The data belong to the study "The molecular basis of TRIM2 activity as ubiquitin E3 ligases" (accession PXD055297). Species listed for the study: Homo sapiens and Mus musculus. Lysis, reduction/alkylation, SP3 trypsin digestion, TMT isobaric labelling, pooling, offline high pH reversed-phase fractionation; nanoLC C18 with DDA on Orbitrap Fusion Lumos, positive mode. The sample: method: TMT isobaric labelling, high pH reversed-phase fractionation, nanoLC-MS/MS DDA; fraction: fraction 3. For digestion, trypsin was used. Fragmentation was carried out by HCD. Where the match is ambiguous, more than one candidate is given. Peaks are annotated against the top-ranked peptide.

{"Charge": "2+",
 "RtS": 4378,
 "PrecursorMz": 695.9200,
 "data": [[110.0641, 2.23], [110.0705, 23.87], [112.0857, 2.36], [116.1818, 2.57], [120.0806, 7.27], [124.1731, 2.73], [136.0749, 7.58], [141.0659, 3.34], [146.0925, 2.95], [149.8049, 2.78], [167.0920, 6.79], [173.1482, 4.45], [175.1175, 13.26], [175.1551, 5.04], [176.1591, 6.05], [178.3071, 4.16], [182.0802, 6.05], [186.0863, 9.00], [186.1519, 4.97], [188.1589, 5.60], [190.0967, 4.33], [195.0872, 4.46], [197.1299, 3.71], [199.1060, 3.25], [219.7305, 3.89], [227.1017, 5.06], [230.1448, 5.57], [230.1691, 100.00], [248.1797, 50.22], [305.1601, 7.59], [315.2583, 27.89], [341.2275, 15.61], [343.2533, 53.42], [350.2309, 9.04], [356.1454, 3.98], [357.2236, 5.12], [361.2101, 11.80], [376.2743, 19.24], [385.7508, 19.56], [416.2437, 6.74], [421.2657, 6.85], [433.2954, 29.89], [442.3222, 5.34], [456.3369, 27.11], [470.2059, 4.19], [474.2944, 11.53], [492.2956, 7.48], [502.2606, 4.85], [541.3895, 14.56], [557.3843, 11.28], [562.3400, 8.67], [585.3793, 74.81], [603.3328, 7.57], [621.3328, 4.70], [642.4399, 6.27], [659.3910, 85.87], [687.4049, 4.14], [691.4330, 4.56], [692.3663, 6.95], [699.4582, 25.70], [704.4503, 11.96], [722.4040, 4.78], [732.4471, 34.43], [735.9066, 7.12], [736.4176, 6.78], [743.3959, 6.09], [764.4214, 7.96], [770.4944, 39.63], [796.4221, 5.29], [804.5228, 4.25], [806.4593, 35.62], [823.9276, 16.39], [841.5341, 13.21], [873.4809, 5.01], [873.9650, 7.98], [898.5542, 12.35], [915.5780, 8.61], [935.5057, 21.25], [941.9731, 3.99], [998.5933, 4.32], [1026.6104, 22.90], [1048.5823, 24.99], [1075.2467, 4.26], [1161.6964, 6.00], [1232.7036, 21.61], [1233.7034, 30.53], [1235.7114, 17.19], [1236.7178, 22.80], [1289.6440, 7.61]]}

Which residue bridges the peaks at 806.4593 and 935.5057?
Observed difference: 129.0464. Matching residue: glutamate (E). Residue mass: 129.0426.

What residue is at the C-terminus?
It is lysine (K).

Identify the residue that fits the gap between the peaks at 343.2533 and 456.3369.
Spacing 113.0836 -> leucine or isoleucine (L/I), residue mass 113.0841.

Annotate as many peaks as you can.
immonium F: 120.0806
whole tag: 230.1691
a1: 315.2583
b1: 343.2533
y1: 376.2743
y2: 433.2954
b2: 456.3369
a3: 557.3843
y3: 562.3400
b3: 585.3793
y4: 659.3910
parent-NH3 2+: 687.4049
a4: 704.4503
b4: 732.4471
y5: 806.4593
y6: 935.5057
y7: 1048.5823

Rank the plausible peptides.
#1 [TMT6plex]-LLEFPEGK[TMT6plex] [99%]

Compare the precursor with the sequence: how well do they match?
Using the theoretical m/z of 695.9210, one obtains an error of -1.4 ppm.

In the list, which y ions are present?
y1, y2, y3, y4, y5, y6 and y7.

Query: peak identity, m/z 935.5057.
That peak, m/z 935.5057, is y6: the last 6 residues (EFPEGK), charge 1+.

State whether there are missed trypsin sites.
No missed cleavages.